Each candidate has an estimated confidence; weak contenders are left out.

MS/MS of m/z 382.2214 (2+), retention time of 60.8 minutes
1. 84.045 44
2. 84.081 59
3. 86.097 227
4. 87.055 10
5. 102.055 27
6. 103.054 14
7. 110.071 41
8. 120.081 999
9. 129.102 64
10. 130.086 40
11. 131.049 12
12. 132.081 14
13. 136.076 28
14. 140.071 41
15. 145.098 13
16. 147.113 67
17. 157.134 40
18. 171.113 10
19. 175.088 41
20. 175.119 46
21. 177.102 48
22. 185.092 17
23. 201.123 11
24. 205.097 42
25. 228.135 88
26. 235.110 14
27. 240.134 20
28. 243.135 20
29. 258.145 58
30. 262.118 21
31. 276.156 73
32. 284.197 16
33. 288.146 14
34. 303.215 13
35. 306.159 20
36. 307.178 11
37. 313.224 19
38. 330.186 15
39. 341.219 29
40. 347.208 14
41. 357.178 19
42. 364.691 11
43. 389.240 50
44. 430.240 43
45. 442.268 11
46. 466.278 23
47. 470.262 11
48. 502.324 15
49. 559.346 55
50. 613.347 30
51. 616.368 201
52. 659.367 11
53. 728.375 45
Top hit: FGGLLEK
Posterior probability: 99%
Elemental formula: C36H58N8O10
Calculated mass: 762.4276 Da
Precursor mass error: +0.9 ppm
Bond coverage: 6 of 6
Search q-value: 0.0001
Species: Bombyx mori
Neutral mass: 762.428 Da
Stretches of unproven order: none
Peaks accounted for:
m/z 120.08: F immonium
m/z 86.10: L/I immonium
m/z 616.37: y6
m/z 228.14: internal GGL
m/z 276.16: y2
m/z 147.11: y1
m/z 129.10: y1-H2O
m/z 84.08: K-NH3 immonium
m/z 258.15: y2-H2O
m/z 559.35: y5
m/z 389.24: y3
m/z 177.10: a2
m/z 84.05: E-H2O immonium
m/z 205.10: b2
m/z 130.09: y1-NH3
m/z 341.22: internal GGLL
m/z 102.06: E immonium
m/z 262.12: b3
m/z 243.14: internal LE
m/z 284.20: internal GLL
m/z 502.32: y4
m/z 171.11: internal GL

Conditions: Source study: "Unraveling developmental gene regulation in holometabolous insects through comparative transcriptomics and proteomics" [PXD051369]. The sample was obtained from Bombyx mori. Proteins were proteolysed with trypsin. The peptide ions were fragmented by HCD; the mass spectrometer was Orbitrap Exploris 480.